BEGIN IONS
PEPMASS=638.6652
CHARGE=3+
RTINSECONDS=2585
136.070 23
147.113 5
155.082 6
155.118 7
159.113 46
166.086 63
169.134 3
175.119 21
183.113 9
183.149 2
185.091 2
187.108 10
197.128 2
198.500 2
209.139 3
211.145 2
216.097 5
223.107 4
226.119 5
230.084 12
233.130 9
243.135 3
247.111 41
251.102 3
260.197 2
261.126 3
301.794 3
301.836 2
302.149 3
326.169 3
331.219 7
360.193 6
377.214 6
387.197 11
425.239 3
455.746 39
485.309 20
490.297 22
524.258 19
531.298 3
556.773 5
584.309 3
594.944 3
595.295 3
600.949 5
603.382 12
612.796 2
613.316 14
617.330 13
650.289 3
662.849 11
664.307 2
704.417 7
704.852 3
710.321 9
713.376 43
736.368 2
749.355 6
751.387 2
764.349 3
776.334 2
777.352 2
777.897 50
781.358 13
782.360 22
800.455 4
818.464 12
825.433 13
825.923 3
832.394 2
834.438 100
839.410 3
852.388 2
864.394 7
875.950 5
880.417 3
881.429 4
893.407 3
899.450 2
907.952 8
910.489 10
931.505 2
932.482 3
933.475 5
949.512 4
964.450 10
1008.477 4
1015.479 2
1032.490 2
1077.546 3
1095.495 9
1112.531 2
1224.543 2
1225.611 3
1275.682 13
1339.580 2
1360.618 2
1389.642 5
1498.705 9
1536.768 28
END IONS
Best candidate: VM(+15.99)IETVISDHIEAERR
Confidence in the match: very high
Modified residues: oxidation on M2 | Molecular formula: C80H136N24O28S | Theoretical neutral mass: 1912.9677 Da | Error: +3.2 ppm | Bonds covered: 11 of 15 | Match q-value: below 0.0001 | Protein: UDP-glucose 4-epimerase (SMACR_01166, A0A8S8ZHJ5) | Position in protein: 161-176 | Species: Sordaria macrospora
Annotated peaks:
y1+ 175.119
y2+ 331.219
y4+ 531.298
y7+ 910.489
y7++ 455.746
y9+ 1112.531
y9++ 556.773
y10+ 1225.611
y10++ 613.316
y11++ 662.849
y12++ 713.376
y13++ 777.897
y14++ 834.438
y15++ 907.952
b2+ 247.111
b3+ 360.193
y8-NH3+ 1008.477
y12-NH3++ 704.852
y13-H2O+ 1536.768
y14-H2O++ 825.433
y14-NH3++ 825.923
y15-CH4SO++ 875.950
y15-NH3++ 899.450
b2-CH4SO+ 183.113
b4-CH4SO+ 425.239
parent-CH4SO+++ 617.330
internal M(+15.99)I-CO 233.130
internal IE 243.135
internal M(+15.99)I 261.126
Likely interfering peptide: LPGFTATTDGAVAADHPDR, charge 3, m/z 637.98; its peaks: b2+ 211.145, y3+ 387.197, y4+ 524.258, y6+ 710.321, y7+ 781.358

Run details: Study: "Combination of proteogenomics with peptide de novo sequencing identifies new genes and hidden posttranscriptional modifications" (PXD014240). The sample is from Sordaria macrospora. Conditions of this sample: strain: R19027 (wild type); genotype: wild type; genome: PRJNA391581; material: mycelium; time: 7 days; medium: BMM liquid medium; method: trypsin digestion, pH 8. Digestion: trypsin.